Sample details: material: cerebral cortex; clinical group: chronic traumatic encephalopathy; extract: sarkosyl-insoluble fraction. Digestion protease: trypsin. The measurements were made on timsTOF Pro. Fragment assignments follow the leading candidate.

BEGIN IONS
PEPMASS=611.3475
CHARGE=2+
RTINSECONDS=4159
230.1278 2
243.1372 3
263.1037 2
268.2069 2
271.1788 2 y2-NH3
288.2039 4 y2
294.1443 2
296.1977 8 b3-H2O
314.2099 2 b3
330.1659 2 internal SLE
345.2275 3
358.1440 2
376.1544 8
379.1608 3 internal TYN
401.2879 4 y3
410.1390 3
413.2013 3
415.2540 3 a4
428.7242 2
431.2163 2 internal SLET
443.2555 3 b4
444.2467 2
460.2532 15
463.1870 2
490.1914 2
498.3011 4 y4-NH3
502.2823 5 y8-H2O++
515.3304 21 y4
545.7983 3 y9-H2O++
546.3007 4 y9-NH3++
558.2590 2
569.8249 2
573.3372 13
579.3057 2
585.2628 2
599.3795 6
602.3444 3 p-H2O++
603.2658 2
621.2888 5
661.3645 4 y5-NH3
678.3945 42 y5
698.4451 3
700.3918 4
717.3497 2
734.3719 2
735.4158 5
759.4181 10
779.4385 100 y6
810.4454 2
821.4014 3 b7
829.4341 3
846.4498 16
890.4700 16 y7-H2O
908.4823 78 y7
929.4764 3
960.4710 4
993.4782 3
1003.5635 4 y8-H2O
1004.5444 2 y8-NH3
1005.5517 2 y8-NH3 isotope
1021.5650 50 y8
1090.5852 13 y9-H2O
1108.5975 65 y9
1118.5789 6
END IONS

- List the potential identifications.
  ISLETYNLLR, 0.99

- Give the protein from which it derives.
  Plectin (PLEC, Q15149), residues 3795 to 3804.